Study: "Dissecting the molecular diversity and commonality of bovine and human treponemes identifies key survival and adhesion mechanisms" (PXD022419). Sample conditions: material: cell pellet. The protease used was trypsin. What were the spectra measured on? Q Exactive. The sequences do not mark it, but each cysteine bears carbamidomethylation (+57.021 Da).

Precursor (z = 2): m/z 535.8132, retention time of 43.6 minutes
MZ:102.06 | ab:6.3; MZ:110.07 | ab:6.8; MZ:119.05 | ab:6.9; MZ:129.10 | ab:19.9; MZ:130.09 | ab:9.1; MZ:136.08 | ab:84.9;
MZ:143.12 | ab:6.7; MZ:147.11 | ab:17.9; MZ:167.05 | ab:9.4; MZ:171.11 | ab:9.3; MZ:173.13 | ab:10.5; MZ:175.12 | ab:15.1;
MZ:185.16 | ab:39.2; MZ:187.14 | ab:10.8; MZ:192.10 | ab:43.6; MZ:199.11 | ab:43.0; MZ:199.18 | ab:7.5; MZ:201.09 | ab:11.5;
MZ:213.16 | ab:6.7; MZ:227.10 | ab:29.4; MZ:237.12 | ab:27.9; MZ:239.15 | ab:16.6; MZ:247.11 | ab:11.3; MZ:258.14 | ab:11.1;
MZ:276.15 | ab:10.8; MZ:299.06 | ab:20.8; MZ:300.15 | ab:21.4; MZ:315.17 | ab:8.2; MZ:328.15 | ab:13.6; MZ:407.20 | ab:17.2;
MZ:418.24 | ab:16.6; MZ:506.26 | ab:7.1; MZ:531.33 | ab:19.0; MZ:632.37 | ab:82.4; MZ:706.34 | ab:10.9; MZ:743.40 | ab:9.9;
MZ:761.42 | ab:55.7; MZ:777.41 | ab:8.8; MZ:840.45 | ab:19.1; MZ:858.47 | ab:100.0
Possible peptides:
1) IVPETLSVGR, probability 99%
Calculated monoisotopic mass: 1069.6132 Da | Mass error: -1.2 ppm | Bonds covered: 6 of 9 | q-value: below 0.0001 | From protein: UDP-4-keto-6-deoxy-N-acetylglucosamine 4-aminotransferase (HMPREF9195_01689, A0AA87NPG8) | Residues: 306-315 | Order not fixed by the main ion series: I1-V2, S7-G9
Ions assigned:
immonium E 102.06
y1+ 175.12
a2+ 185.16
internal PE-CO 199.11
b2+ 213.16
internal PE 227.10
internal PET 328.15
y4+ 418.24
y5+ 531.33
y6+ 632.37
y7-H2O+ 743.40
y7+ 761.42
y8-H2O+ 840.45
y8+ 858.47